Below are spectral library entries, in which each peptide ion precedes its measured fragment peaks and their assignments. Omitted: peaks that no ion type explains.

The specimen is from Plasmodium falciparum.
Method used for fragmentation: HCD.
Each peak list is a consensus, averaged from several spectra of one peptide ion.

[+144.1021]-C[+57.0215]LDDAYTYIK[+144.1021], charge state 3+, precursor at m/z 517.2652
136.076 (1000) = imm Y
145.109 (128) = intact tag
237.125 (138) = int. YT-CO
247.109 (30) = int. YT-H2O
265.120 (46) = int. YT
274.189 (35) = y1-NH3+
291.217 (938) = y1+
305.142 (86) = b1+
404.302 (515) = y2+
418.227 (36) = b2+
533.255 (96) = b3+
567.367 (155) = y3+
648.283 (316) = b4+
668.415 (76) = y4+
719.320 (236) = b5+
882.385 (32) = b6+
965.422 (33) = b7-H2O+
Posterior probability: 0.99

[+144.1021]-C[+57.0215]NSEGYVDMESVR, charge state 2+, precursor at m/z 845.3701
136.076 (182) = imm Y
145.109 (519) = intact tag
158.093 (110) = y1-NH3+
175.119 (599) = y1+
274.188 (82) = y2+
277.146 (331) = a1+
305.142 (385) = b1+
361.220 (327) = y3+
419.185 (175) = b2+
478.222 (104) = a3+
488.206 (134) = b3-H2O+
506.216 (140) = b3+
607.264 (98) = a4+
621.304 (1000) = y5+
635.260 (237) = b4+
692.281 (249) = b5+
736.332 (188) = y6+
827.346 (129) = a6+
835.401 (155) = y7+
836.363 (90) = precursor-H2O++
836.860 (132) = precursor-NH3++
855.345 (223) = b6+
954.411 (88) = b7+
998.464 (110) = y8+
1069.441 (237) = b8+
1184.524 (153) = y10+
1271.560 (183) = y11+
1385.604 (248) = y12+
Posterior probability: 0.99